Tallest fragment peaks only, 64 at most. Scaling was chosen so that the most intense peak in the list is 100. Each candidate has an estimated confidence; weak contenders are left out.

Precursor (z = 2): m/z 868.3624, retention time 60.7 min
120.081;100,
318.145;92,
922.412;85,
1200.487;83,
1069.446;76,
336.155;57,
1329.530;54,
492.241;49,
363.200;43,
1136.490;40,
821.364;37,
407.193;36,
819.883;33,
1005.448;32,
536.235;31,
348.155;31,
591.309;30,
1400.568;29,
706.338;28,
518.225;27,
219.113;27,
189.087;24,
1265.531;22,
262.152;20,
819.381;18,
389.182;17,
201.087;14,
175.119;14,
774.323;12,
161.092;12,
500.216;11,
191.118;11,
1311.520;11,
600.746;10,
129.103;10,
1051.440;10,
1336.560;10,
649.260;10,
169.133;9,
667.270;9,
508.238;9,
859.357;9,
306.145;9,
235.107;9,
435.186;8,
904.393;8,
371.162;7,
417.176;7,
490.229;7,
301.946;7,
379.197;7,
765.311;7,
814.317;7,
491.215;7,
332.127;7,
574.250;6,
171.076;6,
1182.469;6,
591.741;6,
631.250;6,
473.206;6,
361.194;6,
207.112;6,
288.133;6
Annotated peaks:
* 120.081 = immonium F
* 318.145 = b(3)-H2O
* 922.412 = y(8)
* 1200.487 = y(10)
* 1069.446 = y(9)
* 336.155 = b(3)
* 1329.530 = y(11)
* 492.241 = y(4)
* 363.200 = y(3)
* 1136.490 = y(10)-CH4SO
* 821.364 = y(7)
* 407.193 = b(4)
* 1005.448 = y(9)-CH4SO
* 536.235 = b(5)
* 348.155 = internal-FAE
* 591.309 = y(5)
* 1400.568 = y(12)
* 706.338 = y(6)
* 518.225 = b(5)-H2O
* 219.113 = internal-FA
* 189.087 = b(2)
* 1265.531 = y(11)-CH4SO
* 262.152 = y(2)
* 389.182 = b(4)-H2O
* 201.087 = internal-AE
* 175.119 = y(1)
* 774.323 = y(13)(2+)
* 161.092 = a(2)
* 191.118 = internal-FA-CO
* 1311.520 = y(11)-H2O
* 600.746 = y(10)(2+)
* 1051.440 = y(9)-H2O
* 1336.560 = y(12)-CH4SO
* 649.260 = b(6)-H2O
* 667.270 = b(6)
* 508.238 = a(5)
* 859.357 = precursor-H2O(2+)
* 306.145 = internal-SFA
* 235.107 = internal-SF
* 435.186 = internal-SFAE
* 904.393 = y(8)-H2O
* 379.197 = a(4)
* 765.311 = y(13)-H2O(2+)
* 814.317 = b(7)
* 332.127 = internal-AEM
* 171.076 = b(2)-H2O
* 1182.469 = y(10)-H2O
* 591.741 = y(10)-H2O(2+)
* 207.112 = internal-SF-CO
* 288.133 = internal-SFA-H2O
Potential peptides:
  TSFAEMM[Oxidation]TDDVETSR (prob. 99%)
Modifications: oxidation on M7 | Molecular formula: C69H110N18O30S2 | Theoretical neutral mass: 1734.7077 Da | Precursor mass error: +1.5 ppm | Share of listed intensity explained: 90% | Cleavages seen: 13 of 14 | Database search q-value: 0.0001

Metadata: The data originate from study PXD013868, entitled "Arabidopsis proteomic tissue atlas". Species: Arabidopsis thaliana. Recorded for this sample: strain: Columbia-0; genotype: wild type. The enzyme used for digestion was trypsin. The spectra come from Q Exactive HF, and fragmentation was by HCD.